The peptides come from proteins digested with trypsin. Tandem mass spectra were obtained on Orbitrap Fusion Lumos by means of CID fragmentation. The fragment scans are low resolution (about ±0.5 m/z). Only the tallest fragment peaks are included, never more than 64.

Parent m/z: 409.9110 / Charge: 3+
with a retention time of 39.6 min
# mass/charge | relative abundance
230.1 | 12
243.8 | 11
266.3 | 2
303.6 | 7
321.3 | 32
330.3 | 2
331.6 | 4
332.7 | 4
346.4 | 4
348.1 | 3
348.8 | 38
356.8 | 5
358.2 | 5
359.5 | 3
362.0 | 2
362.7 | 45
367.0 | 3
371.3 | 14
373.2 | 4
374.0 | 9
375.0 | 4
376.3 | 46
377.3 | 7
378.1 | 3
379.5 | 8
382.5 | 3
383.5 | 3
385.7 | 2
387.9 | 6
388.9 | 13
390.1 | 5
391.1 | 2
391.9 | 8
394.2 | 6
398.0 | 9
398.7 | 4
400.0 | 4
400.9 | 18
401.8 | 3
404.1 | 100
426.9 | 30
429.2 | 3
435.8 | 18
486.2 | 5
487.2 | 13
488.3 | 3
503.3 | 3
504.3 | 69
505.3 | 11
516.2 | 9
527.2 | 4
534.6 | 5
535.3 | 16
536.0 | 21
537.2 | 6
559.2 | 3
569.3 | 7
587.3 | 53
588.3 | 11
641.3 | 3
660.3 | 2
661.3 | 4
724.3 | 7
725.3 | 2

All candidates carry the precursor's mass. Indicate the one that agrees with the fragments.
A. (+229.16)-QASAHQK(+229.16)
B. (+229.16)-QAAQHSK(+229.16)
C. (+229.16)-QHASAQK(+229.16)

Final answer: A, (+229.16)-QASAHQK(+229.16).

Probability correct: 0.99
Interpreted peaks:
precursor-H2O^3+: 404.1
y2: 504.3
b4: 587.3
y1: 376.3
b5^2+: 362.7
y3^2+: 321.3
b6^2+: 426.9
y6^2+: 435.8
y2-NH3: 487.2
b4 M+1: 588.3
y2 M+1: 505.3
b3: 516.2
y1 M+1: 377.3
b5: 724.3
y3: 641.3
b2: 429.2
b5 M+1: 725.3